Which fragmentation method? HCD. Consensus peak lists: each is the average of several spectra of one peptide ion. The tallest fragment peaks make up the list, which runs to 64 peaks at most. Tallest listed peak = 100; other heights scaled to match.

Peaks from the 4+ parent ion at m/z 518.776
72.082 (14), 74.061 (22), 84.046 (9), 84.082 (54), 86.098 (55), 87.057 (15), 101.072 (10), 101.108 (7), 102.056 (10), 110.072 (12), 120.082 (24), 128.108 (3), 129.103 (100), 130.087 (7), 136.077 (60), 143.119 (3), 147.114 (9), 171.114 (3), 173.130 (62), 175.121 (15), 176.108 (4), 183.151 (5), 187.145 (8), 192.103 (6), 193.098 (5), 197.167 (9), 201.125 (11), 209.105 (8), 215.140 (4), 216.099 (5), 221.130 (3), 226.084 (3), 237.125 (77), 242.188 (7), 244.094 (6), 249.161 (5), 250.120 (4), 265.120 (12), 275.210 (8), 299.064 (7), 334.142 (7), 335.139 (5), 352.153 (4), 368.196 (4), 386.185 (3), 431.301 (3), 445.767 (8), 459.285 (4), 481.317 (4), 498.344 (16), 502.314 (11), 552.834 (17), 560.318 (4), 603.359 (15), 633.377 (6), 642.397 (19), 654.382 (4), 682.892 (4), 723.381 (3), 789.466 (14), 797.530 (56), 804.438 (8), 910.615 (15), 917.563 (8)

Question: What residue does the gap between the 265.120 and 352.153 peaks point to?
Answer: Peak-to-peak difference 87.033; matches serine (S), residue mass 87.032.

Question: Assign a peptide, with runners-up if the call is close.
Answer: TYSINEGNYIKFPNGVKK [99%]

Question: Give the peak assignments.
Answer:
  147.114 y1
  74.061 y1++
  275.210 y2
  431.301 y4
  642.397 y6
  789.466 y7
  917.563 y8
  459.285 y8++
  654.382 y11++
  682.892 y12++
  804.438 y14++
  265.120 b2
  352.153 b3
  129.103 y1-H2O
  130.087 y1-NH3
  334.142 b3-H2O
  237.125 a2
  335.139 int(GNY)
  368.196 int(PNGV)
  72.082 Imm-V
  84.046 Imm-E-H2O
  84.082 Imm-K-NH3
  86.098 Imm-L/I
  87.057 Imm-N
  101.108 Imm-K
  102.056 Imm-E
  120.082 Imm-F
  136.077 Imm-Y

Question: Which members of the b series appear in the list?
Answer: b2 and b3.